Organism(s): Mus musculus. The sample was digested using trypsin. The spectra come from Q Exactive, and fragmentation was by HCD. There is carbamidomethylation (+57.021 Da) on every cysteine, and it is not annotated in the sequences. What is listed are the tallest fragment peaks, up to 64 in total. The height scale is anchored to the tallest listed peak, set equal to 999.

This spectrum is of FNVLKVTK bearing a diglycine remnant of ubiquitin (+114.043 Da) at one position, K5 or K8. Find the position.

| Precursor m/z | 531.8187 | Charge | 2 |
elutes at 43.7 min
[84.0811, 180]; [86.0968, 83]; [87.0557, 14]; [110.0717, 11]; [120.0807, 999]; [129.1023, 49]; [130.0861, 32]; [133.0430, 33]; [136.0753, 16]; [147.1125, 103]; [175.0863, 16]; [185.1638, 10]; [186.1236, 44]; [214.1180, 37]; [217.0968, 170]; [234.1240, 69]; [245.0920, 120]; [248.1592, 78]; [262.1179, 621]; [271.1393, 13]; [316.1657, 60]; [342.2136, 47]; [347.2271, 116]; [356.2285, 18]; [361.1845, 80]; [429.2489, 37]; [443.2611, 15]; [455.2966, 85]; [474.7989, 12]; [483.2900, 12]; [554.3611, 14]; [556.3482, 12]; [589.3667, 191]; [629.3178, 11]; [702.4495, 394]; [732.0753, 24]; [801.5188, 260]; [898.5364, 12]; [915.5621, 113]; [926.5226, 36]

The peptide is FNVLK(gg)VTK; the site is K5. For y1 at 147.1125, y2 at 248.1592 and y3 at 347.2271, K5 gives a match and placement on K8 gives none.

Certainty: near certain, 99%
Interpreted peaks:
84.0811	Imm-K-NH3
86.0968	Imm-L/I
87.0557	Imm-N
120.0807	Imm-F
129.1023	y1-H2O
130.0861	y1-NH3
147.1125	y1
186.1236	int NV-CO
214.1180	int NV
234.1240	a2
245.0920	b2-NH3
248.1592	y2
262.1179	b2
342.2136	int K(gg)V
347.2271	y3
356.2285	int LK(gg)
361.1845	b3
443.2611	int K(gg)VT
455.2966	int VLK(gg)
554.3611	int VLK(gg)V
556.3482	int LK(gg)VT
589.3667	y4
702.4495	y5
801.5188	y6
898.5364	y7-NH3
915.5621	y7